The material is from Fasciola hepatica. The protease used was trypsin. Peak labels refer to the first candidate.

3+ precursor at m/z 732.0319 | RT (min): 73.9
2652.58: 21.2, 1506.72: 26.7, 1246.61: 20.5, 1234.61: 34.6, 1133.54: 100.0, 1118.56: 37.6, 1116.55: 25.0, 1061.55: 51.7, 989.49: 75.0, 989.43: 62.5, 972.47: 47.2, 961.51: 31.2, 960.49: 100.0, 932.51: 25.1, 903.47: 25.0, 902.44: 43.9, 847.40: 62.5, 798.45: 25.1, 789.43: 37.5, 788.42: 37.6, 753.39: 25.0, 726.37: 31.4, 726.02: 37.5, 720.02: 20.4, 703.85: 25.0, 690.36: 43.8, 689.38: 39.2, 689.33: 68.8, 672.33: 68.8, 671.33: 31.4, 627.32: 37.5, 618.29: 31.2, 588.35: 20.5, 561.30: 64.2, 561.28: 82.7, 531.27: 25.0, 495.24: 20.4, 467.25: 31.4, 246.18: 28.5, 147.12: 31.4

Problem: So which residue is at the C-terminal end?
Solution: Lysine (K)

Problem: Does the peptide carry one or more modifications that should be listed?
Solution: No, none to report.

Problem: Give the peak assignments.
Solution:
147.12	y1
246.18	y2
495.24	y9^2
531.27	b10^2
561.28	y5
627.32	b6
671.33	y6-H2O
672.33	y6-NH3
703.85	b14^2
726.02	p-H2O^3
753.39	b15^2
788.42	y7
847.40	b8
902.44	y8
960.49	b9
972.47	y9-NH3
989.49	y9
1061.55	b10
1118.56	b11
1133.54	y11
1234.61	y12

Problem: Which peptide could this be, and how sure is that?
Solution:
1. AGFTHLYGLTGSSNVQGEEVK 99%

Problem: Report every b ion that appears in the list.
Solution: b6, b8, b9, b10, b11, b14 and b15.

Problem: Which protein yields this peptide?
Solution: fructose-bisphosphatase (D915_007520, A0A4E0R676), residues 50 to 70.